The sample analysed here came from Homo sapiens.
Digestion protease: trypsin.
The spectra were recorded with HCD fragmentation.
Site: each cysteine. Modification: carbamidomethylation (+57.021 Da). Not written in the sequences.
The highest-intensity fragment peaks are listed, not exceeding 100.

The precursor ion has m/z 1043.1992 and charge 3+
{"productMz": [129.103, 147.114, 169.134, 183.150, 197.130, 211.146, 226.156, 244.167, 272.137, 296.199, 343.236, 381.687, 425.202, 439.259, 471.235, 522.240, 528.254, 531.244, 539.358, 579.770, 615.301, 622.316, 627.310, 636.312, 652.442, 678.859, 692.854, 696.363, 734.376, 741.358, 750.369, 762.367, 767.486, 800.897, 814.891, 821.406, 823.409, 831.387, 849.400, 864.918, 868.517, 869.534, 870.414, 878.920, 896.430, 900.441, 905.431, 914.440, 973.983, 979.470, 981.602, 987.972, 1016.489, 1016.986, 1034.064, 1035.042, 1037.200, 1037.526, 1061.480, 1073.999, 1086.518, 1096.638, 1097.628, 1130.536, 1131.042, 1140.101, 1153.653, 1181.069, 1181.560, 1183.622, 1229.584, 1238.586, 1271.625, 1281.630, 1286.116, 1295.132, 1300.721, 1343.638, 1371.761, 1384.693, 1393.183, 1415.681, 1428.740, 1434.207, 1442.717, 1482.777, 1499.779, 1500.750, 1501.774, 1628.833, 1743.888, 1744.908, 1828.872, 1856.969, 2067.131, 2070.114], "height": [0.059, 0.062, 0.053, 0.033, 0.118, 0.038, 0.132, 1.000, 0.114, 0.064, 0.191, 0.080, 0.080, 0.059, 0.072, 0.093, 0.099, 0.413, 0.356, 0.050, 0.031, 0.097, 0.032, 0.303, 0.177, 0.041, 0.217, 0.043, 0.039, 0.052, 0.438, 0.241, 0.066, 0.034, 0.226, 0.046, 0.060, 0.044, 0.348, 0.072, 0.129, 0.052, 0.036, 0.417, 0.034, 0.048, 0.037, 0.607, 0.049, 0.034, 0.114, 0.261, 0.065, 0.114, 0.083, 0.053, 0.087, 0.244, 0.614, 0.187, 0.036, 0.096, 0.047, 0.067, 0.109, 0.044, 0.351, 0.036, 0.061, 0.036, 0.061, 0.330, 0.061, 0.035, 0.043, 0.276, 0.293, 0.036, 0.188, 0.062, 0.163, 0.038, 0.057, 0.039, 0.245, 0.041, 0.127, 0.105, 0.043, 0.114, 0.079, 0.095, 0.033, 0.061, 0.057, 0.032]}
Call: RN[+0.9840]GAAGPHSPDPLLDEQAFGDLTDLPVVPK [near certain, 99%]
Modified residues: deamidation on N2
Elemental formula: C138H215N37O46
Theoretical neutral mass: 3126.5622 Da
Explained intensity: 87%
Backbone bonds with an ion: 24 of 29
Species: Homo sapiens
Neutral mass: 3126.576 Da
Order not fixed by the main ion series: R1-N2, G3-A5, P7-H8, P10-D11
Fragment assignments:
129.103  y1-H2O
147.114  y1
169.134  PV-CO internal
183.150  PL-CO internal
197.130  PV internal
211.146  PL internal
226.156  y2-H2O
244.167  y2
272.137  b2
296.199  PVV internal
343.236  y3
381.687  b8^2
425.202  b9^2
439.259  DPLL internal
471.235  b5
522.240  b11-H2O^2
528.254  b6
531.244  b11^2
539.358  y5
579.770  b12^2
627.310  b13-H2O^2
636.312  b13^2
652.442  y6
692.854  b14^2
696.363  PLLDEQ internal
734.376  a8
741.358  b15-H2O^2
750.369  b15^2
762.367  b8
814.891  b16^2
821.406  a9
831.387  b9-H2O
849.400  b9
868.517  y8
870.414  b17-NH3^2
878.920  b17^2
905.431  b18-H2O^2
914.440  b18^2
981.602  y9
987.972  b19^2
1016.489  b20^2
1016.986  b20^2 iso1
1034.064  y19^2
1037.200  prec-H2O^3
1037.526  prec-NH3^3
1061.480  b11
1073.999  b21^2
1096.638  y10
1130.536  b22^2
1131.042  b22^2 iso1
1140.101  y21^2
1153.653  y11
1181.069  b23^2
1183.622  y22^2
1238.586  b24^2
1271.625  b13
1286.116  b25-H2O^2
1295.132  b25^2
1300.721  y12
1343.638  b26^2
1371.761  y13
1384.693  b14
1393.183  b27^2
1428.740  y28^2
1434.207  b28-NH3^2
1442.717  b28^2
1743.888  y16
1856.969  y17